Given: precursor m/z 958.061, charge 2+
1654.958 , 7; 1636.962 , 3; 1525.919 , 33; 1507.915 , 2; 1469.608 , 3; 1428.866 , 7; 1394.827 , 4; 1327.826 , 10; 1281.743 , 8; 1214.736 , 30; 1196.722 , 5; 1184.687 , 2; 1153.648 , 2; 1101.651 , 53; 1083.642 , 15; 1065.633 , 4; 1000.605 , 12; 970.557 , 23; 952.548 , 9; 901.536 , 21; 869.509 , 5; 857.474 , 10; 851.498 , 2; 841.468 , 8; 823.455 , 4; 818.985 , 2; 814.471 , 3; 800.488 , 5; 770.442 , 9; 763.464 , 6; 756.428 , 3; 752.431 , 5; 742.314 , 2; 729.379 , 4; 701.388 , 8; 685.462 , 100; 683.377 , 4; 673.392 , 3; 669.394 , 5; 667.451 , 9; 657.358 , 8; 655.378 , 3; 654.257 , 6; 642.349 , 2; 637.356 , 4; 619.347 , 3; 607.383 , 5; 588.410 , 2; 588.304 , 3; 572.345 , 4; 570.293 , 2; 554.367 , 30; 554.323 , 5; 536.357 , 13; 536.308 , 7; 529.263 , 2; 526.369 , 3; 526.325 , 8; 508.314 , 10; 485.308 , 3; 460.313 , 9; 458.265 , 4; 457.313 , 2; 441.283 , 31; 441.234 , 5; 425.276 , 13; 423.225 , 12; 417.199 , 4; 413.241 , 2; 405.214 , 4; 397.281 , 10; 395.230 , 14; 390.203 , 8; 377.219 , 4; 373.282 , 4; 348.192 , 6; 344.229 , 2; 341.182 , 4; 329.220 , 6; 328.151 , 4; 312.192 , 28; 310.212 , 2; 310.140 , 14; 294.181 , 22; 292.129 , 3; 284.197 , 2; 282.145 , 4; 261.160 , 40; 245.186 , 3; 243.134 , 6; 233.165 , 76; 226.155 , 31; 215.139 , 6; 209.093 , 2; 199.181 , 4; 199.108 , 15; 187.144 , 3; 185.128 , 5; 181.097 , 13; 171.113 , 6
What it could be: {"FIEPTLITVTDPKSKLL": "confident"}
Modified residues: none
Elemental formula: C90H151N19O26
Calculated mass: 1914.1078 Da
Share of listed intensity explained: 73%
Bond coverage: 14 of 16
Protein match: Multifunctional fusion protein (alh-6, G5EC31)
Position in protein: 428-444
Taxon: Caenorhabditis elegans
Measured neutral mass: 1914.107 Da
Assignments:
- 245.19: y2
- 373.28: y3
- 460.31: y4
- 588.41: y5
- 685.46: y6
- 800.49: y7
- 901.54: y8
- 1000.61: y9
- 1101.65: y10
- 1214.74: y11
- 1327.83: y12
- 1428.87: y13
- 1525.92: y14
- 763.46: y14²⁺
- 1654.96: y15
- 261.16: b2
- 390.20: b3
- 588.30: b5
- 701.39: b6
- 814.47: b7
- 667.45: y6-H2O
- 1083.64: y10-H2O
- 1196.72: y11-H2O
- 1507.92: y14-H2O
- 1636.96: y15-H2O
- 818.99: y15-H2O²⁺
- 570.29: b5-H2O
- 683.38: b6-H2O
- 233.17: a2
- 673.39: a6
- 171.11: int(PT-CO)
- 181.10: int(PT-H2O)
- 187.14: int(TL-CO)
- 199.11: int(PT)
- 215.14: int(TL)
- 226.16: int(PK)
- 243.13: int(IE)
- 294.18: int(PTL-H2O)
- 310.14: int(EPT-H2O)
- 312.19: int(PTL)
- 328.15: int(EPT)
- 329.22: int(SKL)
- 341.18: int(DPK)
- 344.23: int(KSK)
- 417.20: int(TVTD)
- 425.28: int(PTLI)
- 441.23: int(IEPT)
- 441.28: int(PKSK)
- 457.31: int(KSKL)
- 526.33: int(PTLIT)
- 554.37: int(PKSKL)

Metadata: The biological source of the sample is Caenorhabditis elegans. Experimental condition: strain: syp-4::ha(ie29); gfp::cosa-1(meIs8); genotype: HA-tagged SYP-4, GFP-tagged COSA-1; material: meiotic nuclei from germline; time: young adult (48 hours after L1); medium: peptone-enriched nematode growth medium with E. coli OP50; treatment: bait: anti-HA antibody (SYP-4::HA); extract: anti-HA immunoprecipitation, in-gel digestion. Cleavage enzyme: chymotrypsin.